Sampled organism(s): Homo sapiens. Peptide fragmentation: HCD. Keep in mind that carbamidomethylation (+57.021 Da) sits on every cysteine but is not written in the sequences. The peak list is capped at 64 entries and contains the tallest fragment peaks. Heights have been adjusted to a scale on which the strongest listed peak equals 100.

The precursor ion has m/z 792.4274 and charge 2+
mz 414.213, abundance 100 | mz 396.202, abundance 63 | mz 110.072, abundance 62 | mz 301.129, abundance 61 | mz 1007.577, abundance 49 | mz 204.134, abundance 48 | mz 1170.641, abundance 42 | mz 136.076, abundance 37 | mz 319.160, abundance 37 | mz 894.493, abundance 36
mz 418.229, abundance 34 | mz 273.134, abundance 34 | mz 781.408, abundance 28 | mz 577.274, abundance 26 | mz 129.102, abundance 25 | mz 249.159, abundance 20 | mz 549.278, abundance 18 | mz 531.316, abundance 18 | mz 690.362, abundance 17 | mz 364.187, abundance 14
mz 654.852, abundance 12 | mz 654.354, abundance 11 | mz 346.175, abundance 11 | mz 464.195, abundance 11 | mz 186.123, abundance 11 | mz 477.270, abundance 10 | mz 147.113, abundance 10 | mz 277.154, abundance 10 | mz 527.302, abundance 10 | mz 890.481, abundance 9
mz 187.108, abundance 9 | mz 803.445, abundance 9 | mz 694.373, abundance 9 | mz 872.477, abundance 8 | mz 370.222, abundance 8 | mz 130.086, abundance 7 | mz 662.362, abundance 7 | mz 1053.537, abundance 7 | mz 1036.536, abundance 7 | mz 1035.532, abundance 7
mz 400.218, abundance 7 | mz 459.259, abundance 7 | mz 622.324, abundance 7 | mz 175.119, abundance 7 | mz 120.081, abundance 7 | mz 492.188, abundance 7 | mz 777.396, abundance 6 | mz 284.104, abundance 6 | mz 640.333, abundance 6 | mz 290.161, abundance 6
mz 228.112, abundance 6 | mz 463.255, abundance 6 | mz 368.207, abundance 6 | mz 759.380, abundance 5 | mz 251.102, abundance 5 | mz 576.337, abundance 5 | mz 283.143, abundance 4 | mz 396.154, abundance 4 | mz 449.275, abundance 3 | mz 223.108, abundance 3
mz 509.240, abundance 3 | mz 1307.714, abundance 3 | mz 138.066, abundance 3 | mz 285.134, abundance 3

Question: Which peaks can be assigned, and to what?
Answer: 110.072 is immonium H, 129.102 is y1-18, 130.086 is y1-17, 136.076 is immonium Y, 147.113 is y1, 186.123 is y2-18, 187.108 is y2-17, 204.134 is y2, 223.108 is SY-28 internal, 249.159 is a2, 251.102 is SY internal, 273.134 is YH-28 internal, 277.154 is b2, 301.129 is YH internal, 319.160 is y3, 346.175 is ISY-18 internal, 364.187 is ISY internal, 396.202 is b3-18, 400.218 is y4-18, 414.213 is b3, 418.229 is y4, 463.255 is SYIV internal, 464.195 is YHY internal, 477.270 is YIIS internal, 531.316 is y5, 549.278 is a4, 577.274 is b4, 654.354 is y11^2, 654.852 is y11^2 13C, 662.362 is a5, 690.362 is b5, 694.373 is y6, 781.408 is y7, 803.445 is b6, 890.481 is b7, 894.493 is y8, 1007.577 is y9, 1035.532 is b8-18, 1036.536 is b8-18 13C, 1053.537 is b8, 1170.641 is y10

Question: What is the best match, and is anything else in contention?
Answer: LYHYIISYIVDGK
Confidence: 0.99

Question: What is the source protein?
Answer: Pregnancy-specific beta-1-glycoprotein 9 (PSG9, Q00887), residues 75 to 87.

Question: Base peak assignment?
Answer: The peak at m/z 414.213 is assigned to b3, which represents the first 3 residues (LYH), charge 1+.

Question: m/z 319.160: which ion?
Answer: m/z 319.160 represents y3, namely the last 3 residues (DGK), charge 1+.